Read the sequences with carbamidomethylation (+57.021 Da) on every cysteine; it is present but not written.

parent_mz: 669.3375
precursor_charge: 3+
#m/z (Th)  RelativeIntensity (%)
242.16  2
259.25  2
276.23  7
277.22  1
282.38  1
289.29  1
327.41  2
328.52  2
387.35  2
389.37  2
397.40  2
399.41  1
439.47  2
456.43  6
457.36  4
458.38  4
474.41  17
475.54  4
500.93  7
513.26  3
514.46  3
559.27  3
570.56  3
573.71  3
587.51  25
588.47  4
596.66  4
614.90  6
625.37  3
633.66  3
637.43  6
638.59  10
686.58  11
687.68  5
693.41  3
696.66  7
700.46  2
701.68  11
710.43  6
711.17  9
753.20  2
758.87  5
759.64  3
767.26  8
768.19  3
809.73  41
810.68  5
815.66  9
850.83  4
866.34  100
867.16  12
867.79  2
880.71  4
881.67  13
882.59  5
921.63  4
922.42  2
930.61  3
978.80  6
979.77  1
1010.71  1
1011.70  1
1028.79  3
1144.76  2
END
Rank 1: FQLTDCQIYEVLSVIR, carrying a sodium ion in place of a proton (+21.982 Da) at an undetermined site
Reliability: 0.90
Protein: Dihydropyrimidinase-related protein 2 (DPYSL2, Q16555) | Species: Homo sapiens | Observed mass: 2004.991 Da
Fragment ions: 259.25 b(2)-NH3 | 276.23 b(2) | 387.35 y(3) | 389.37 b(3) | 456.43 y(4)-H2O | 474.41 y(4) | 475.54 y(4) M+1 | 587.51 y(5) | 588.47 y(5) M+1 | 686.58 y(6) | 687.68 y(6) M+1 | 701.68 b(11)-H2O++ | 710.43 b(11)++ | 809.73 y(13)++ | 815.66 y(7) | 866.34 y(14)++ | 978.80 y(8) | 979.77 y(8) M+1

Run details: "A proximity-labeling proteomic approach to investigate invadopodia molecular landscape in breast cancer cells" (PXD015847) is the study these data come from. Sample source (organism): Homo sapiens. Experimental condition: strain: MDA-MB-231; material: cells; extract: avidin pulldown of biotinylated proteins. Proteins were cut into peptides with trypsin. Measurements were performed with LTQ Orbitrap Velos as the instrument. Fragment masses are of low resolution, good to about 0.5 m/z.